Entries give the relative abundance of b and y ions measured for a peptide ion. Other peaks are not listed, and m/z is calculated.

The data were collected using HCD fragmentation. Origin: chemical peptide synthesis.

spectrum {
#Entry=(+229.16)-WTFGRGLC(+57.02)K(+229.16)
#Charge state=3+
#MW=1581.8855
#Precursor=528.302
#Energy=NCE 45
MZ, Rel. Int., Ion
268.657, 6, y2^2
325.199, 1, y3^2
376.276, 87, y1
416.250, 50, b1
431.760, 2, y5^2
439.248, 10, b5^2
460.271, 5, y6^2
467.758, 6, b6^2
517.297, 61, b2
524.300, 4, b7^2
533.805, 10, y7^2
536.306, 100, y2
584.329, 13, y8^2
604.316, 3, b8^2
649.390, 20, y3
664.366, 26, b3
706.412, 54, y4
721.387, 26, b4
877.488, 2, b5
1167.651, 5, y8
1207.624, 4, b8
}

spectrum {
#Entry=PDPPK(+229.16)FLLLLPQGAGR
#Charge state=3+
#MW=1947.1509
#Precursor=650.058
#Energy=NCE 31
MZ, Rel. Int., Ion
175.119, 3, y1
213.087, 18, b2
293.159, 17, y6^2
310.140, 2, b3
349.701, 2, y7^2
360.199, 4, y4
382.729, 4, b5^2
456.263, 9, b6^2
488.258, 4, y5
512.805, 23, b7^2
569.347, 24, b8^2
585.310, 100, y6
625.889, 26, b9^2
682.431, 9, b10^2
698.394, 24, y7
764.450, 2, b5
771.490, 4, y12^2
811.478, 30, y8
820.016, 23, y13^2
868.543, 44, y14^2
911.519, 2, b6
924.562, 32, y9
926.056, 3, y15^2
1024.603, 2, b7
1037.647, 9, y10
1137.687, 2, b8
1184.715, 5, y11
1250.771, 2, b9
1363.855, 2, b10
}

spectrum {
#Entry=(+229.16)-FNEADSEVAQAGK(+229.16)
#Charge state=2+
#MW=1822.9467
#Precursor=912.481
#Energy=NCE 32
MZ, Rel. Int., Ion
376.276, 22, y1
377.239, 31, b1
433.297, 54, y2
491.282, 20, b2
504.334, 53, y3
620.324, 43, b3
632.393, 33, y4
691.361, 20, b4
703.430, 54, y5
802.498, 30, y6
806.388, 100, b5
893.420, 13, b6
931.541, 11, y7
1018.573, 77, y8
1022.463, 49, b7
1121.531, 38, b8
1133.600, 21, y9
1192.568, 29, b9
1204.637, 25, y10
1320.627, 27, b10
1333.680, 9, y11
1391.664, 19, b11
1447.723, 21, y12
1448.686, 15, b12
}

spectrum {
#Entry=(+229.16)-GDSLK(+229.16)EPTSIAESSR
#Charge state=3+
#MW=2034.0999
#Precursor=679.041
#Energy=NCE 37
MZ, Rel. Int., Ion
175.119, 55, y1
349.183, 55, y3
402.219, 73, b2
480.300, 36, b5^2
489.251, 18, b3
544.821, 100, b6^2
549.263, 18, y5
602.335, 18, b4
643.871, 18, b8^2
662.347, 9, y6
687.387, 55, b9^2
717.393, 9, y11^2
743.930, 27, b10^2
749.379, 18, y7
779.448, 27, b11^2
817.452, 36, y13^2
843.969, 27, b12^2
850.427, 9, y8
931.001, 36, b14^2
947.479, 82, y9
1076.522, 18, y10
}